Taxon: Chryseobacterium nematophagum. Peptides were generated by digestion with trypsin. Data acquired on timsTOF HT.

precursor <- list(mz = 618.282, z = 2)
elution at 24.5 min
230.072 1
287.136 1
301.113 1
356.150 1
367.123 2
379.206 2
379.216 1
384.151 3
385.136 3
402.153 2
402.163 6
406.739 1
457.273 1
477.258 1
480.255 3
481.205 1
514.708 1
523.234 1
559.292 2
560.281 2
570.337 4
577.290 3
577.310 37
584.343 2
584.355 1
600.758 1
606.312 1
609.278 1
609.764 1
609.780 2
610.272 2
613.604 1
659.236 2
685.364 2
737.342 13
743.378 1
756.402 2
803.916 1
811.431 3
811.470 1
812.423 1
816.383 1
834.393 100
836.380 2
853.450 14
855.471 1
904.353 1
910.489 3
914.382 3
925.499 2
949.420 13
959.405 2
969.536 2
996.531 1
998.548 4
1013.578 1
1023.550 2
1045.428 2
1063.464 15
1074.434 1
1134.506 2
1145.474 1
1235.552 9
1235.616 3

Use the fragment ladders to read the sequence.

The uncharged mass of the precursor at m/z 618.282 (2+) is 1234.549 Da.

Start at 19.018 (water plus a proton) and follow the y series from the C-terminus:
y? 379.206: +360.188 = a gap (residues unknown)
y? 480.255: +101.049 = T
y? 577.310: +97.055 = P
y? 737.342: +160.032 = C(+57.02)
y? 834.393: +97.051 = P
y? 949.420: +115.027 = D
y? 1063.464: +114.044 = N
y? 1134.506: +71.042 = A
Whole peptide (MH+) minus the last y ion: 101.05 = T

With a proton (1.007) as the starting point, the b ladder from the N-terminus reads:
b? 287.136: +286.129 = a gap (residues unknown)
b? 402.163: +115.027 = D
b? 659.236: +257.073 = possibly C(+57.02) + P (order not shown)

Partial sequence: TANDPC[+57.0215]PT[gap 360.188].

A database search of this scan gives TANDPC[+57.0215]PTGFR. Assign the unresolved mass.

GFR weighs 360.191, for the gap of 360.188.
The peptide's calculated mass is 1234.540 Da.

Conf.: 99%
Ions assigned:
- 287.136: b3
- 301.113: int(AND)
- 379.206: y3
- 384.151: b4-H2O
- 385.136: b4-NH3
- 402.163: b4
- 480.255: y4
- 481.205: b5-H2O
- 523.234: y9-H2O²⁺
- 559.292: y5-H2O
- 560.281: y5-NH3
- 577.310: y5
- 609.278: precursor-H2O²⁺
- 609.764: precursor-NH3²⁺
- 609.780: precursor-H2O²⁺ isotope
- 659.236: b6
- 737.342: y6
- 816.383: y7-H2O
- 834.393: y7
- 914.382: b9
- 949.420: y8
- 1063.464: y9
- 1134.506: y10
- 1235.552: precursor